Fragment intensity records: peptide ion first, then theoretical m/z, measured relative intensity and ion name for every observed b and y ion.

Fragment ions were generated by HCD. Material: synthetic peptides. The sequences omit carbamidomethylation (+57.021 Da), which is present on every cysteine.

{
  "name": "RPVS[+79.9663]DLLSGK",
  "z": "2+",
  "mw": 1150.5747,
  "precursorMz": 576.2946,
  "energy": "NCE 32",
  "mz": [1005.4765,948.4550,861.4230,799.3597,748.3389,635.2549,632.3614,517.3344,404.2504,353.2296,291.1663,254.1611,204.1343,147.1128],
  "height": [40,30,170,70,230,140,110,280,210,110,999,330,669,350],
  "annotation": ["b9","b8","b7","y7","b6","b5","y6","y5","y4","b3","y3","b2","y2","y1"]
}

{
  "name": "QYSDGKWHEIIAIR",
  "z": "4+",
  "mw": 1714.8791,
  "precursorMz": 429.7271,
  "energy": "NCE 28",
  "mz": [1037.5891,851.5098,714.4509,712.8859,669.3699,622.7884,611.8564,585.4083,583.3456,529.9474,519.2982,475.5930,472.3242,446.5823,426.2585,408.2400,359.2401,293.2078,292.1292,288.2030,236.6657,180.1237,175.1190],
  "height": [20,40,170,120,100,10,190,310,30,100,230,440,869,120,80,450,999,10,30,230,60,20,190],
  "annotation": ["y8","y7","y6","y12^2","y11^2","b10^2","y10^2","y5","y9^2","y13^3","y8^2","y12^3","y4","y11^3","y7^2","y10^3","y3","y5^2","b2","y2","y4^2","y3^2","y1"]
}

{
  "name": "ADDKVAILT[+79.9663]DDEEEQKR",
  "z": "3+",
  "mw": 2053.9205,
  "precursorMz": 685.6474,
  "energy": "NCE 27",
  "mz": [1048.4541,934.9355,933.4272,877.4221,826.4669,818.4003,813.3746,763.8403,713.3828,689.3577,671.7797,600.2988,560.3151,529.2617,524.7307,467.2173,431.2725,430.1932,409.7038,345.1825,302.0983,175.1190],
  "height": [130,130,210,140,280,220,290,649,999,180,170,539,260,679,210,300,130,280,270,150,90,320],
  "annotation": ["y8","y15^2","y7","y14^2","b8","y6","y13^2","y12^2","b7","y5","y10^2","b6","y4","b5","y8^2","y7^2","y3","b4","y6^2","y5^2","b3","y1"]
}

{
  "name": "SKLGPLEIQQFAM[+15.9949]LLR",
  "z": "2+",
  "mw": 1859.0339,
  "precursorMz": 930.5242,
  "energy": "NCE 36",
  "mz": [1531.8301,1474.8086,1377.7559,1264.6719,1135.6293,1022.5452,894.4866,838.5033,766.4280,725.4192,619.3596,596.3766,548.3225,483.2926,401.2871,386.2398,329.2183,288.2030,216.1343,175.1190],
  "height": [205,166,51,282,397,551,307,51,346,154,269,51,64,51,218,397,538,192,999,602],
  "annotation": ["y13","y12","y11","y10","y9","y8","y7","b8","y6","b7","y5","b6","y4","b5","y3","b4","b3","y2","b2","y1"]
}

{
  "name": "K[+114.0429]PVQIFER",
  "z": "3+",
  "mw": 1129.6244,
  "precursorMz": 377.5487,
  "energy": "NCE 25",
  "mz": [888.4938,791.4410,692.3726,680.4090,567.3250,564.3140,451.2299,444.7505,439.2664,340.1979,304.1616,284.1661,282.6606,226.1186,220.1368,175.1190],
  "height": [20,70,190,80,509,639,999,30,400,230,230,90,40,80,10,130],
  "annotation": ["y7","y6","y5","b5","b4","y4","y3","y7^2","b3","b2","y2","b4^2","y4^2","y3^2","b3^2","y1"]
}

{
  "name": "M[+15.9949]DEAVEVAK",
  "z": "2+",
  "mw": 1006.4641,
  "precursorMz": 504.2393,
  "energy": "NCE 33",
  "mz": [860.4360,745.4091,691.2603,616.3665,562.2177,545.3293,463.1493,446.2609,392.1122,317.2183,263.0696,218.1499,147.1128],
  "height": [470,490,60,959,70,639,190,799,370,529,659,999,899],
  "annotation": ["y8","y7","b6","y6","b5","y5","b4","y4","b3","y3","b2","y2","y1"]
}

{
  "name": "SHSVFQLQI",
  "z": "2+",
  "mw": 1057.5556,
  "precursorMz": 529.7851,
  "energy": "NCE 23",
  "mz": [927.4683,799.4097,686.3256,648.3715,558.2671,501.3031,464.2378,411.1987,400.2085,373.2445,343.6665,312.1302,260.1605,225.0982,132.1019],
  "height": [330,749,999,20,190,20,290,80,709,100,330,20,300,40,160],
  "annotation": ["b8","b7","b6","y5","b5","y4","b8^2","b4","b7^2","y3","b6^2","b3","y2","b2","y1"]
}

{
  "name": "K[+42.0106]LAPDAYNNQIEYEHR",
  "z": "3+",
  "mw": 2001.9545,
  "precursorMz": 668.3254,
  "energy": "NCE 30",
  "mz": [1551.6823,1436.6553,1365.6182,1202.5549,1157.5586,1088.5120,1029.5000,974.4690,916.9318,915.4570,860.3897,846.4105,824.8712,801.4141,776.3448,733.3264,718.8313,683.3127,638.3508,604.2838,601.7811,579.2829,567.3137,544.7596,515.2536,458.2322,441.2205,423.7089,367.1668,355.2340,312.1779,302.6455,284.1969,175.1190],
  "height": [30,30,100,230,50,210,10,200,60,70,769,649,999,160,60,839,150,50,280,460,40,70,50,40,100,10,200,40,30,829,240,10,629,230],
  "annotation": ["y12","y11","y10","y9","b10","y8","b9","y7","y15^2","b8","y14^2","y6","y13^2","b7","y12^2","y5","y11^2","y10^2","b6","y4","y9^2","b10^2","b5","y8^2","b9^2","b8^2","y3","y6^2","y5^2","b3","y2","y4^2","b2","y1"]
}

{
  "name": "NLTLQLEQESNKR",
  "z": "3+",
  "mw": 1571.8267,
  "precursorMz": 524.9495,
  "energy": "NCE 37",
  "mz": [1131.5753,1003.5167,890.4326,761.3900,673.3572,633.3315,622.8333,566.2913,504.2889,502.2620,445.7200,417.2568,381.1987,329.1819,303.2139,228.1343,175.1190],
  "height": [310,999,889,709,190,490,170,230,519,230,100,150,90,80,80,450,569],
  "annotation": ["y9","y8","y7","y6","y11^2","y5","y10^2","y9^2","y4","y8^2","y7^2","y3","y6^2","b3","y2","b2","y1"]
}

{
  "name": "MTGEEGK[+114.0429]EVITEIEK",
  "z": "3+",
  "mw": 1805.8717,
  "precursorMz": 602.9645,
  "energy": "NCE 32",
  "mz": [1388.7268,1259.6842,1202.6627,1075.4724,976.4041,960.5248,847.3615,838.4229,831.4822,787.8990,759.3883,732.4138,694.8670,630.3457,619.3297,605.2236,601.8350,548.2021,518.2820,419.1595,389.2395,290.1169,276.1554,233.0954,147.1128],
  "height": [30,150,60,90,170,599,40,480,529,260,100,989,70,80,999,30,60,60,240,80,240,30,310,380,210],
  "annotation": ["y11","y10","y9","b9","b8","y8","b7","y14^2","y7","y13^2","y12^2","y6","y11^2","y10^2","y5","b6","y9^2","b5","y4","b4","y3","b3","y2","b2","y1"]
}

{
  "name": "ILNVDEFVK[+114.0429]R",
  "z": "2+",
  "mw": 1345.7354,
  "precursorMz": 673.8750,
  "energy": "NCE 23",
  "mz": [1172.6310,1120.5746,1006.5316,930.4931,907.4632,831.4247,792.4363,684.3563,663.3937,617.3329,560.7909,555.3137,516.3253,440.2867,417.2568,341.2183,227.1754,175.1190],
  "height": [130,699,310,80,999,50,220,60,250,350,849,90,130,200,120,380,300,170],
  "annotation": ["b9","y8","y7","b8","y6","b7","y5","b6","y4","y9^2","y8^2","b5","y3","b4","y2","b3","b2","y1"]
}

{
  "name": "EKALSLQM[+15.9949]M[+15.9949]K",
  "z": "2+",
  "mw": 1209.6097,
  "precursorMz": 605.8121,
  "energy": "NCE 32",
  "mz": [1064.5115,953.4794,882.4423,769.3583,682.3262,642.3821,569.2422,541.2908,529.2980,442.2660,441.1836,329.1819,294.1482,258.1448,147.1128],
  "height": [18,763,509,999,327,109,254,272,54,200,272,799,218,381,91],
  "annotation": ["b9","y8","y7","y6","y5","b6","y4","y9^2","b5","b4","y3","b3","y2","b2","y1"]
}

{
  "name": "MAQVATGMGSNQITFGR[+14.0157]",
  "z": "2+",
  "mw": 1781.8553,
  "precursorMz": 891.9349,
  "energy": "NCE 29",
  "mz": [1452.7263,1353.6580,1282.6208,1181.5731,1124.5518,993.5112,936.4897,849.4577,659.3181,501.2490,494.2722,430.2119,393.2245,331.1435,246.1561,203.0849,189.1346],
  "height": [290,959,999,929,340,759,200,110,50,40,240,170,120,659,130,40,30],
  "annotation": ["y14","y13","y12","y11","y10","y9","y8","y7","b7","b5","y4","b4","y3","b3","y2","b2","y1"]
}

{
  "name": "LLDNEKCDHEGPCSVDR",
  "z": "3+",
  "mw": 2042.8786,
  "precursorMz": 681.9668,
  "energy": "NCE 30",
  "mz": [1331.5103,1171.4796,1056.4528,965.9045,919.3938,909.3625,851.8491,790.3512,733.3298,713.3828,666.2588,627.7746,586.2435,528.7300,476.2463,367.1685,342.2024,290.1459,227.1754,175.1190],
  "height": [30,30,100,260,170,999,220,390,110,20,170,20,40,60,70,40,100,40,230,170],
  "annotation": ["y11","y10","y9","y16^2","y8","y15^2","y14^2","y7","y6","b6","y11^2","b10^2","y10^2","y9^2","y4","y6^2","b3","y2","b2","y1"]
}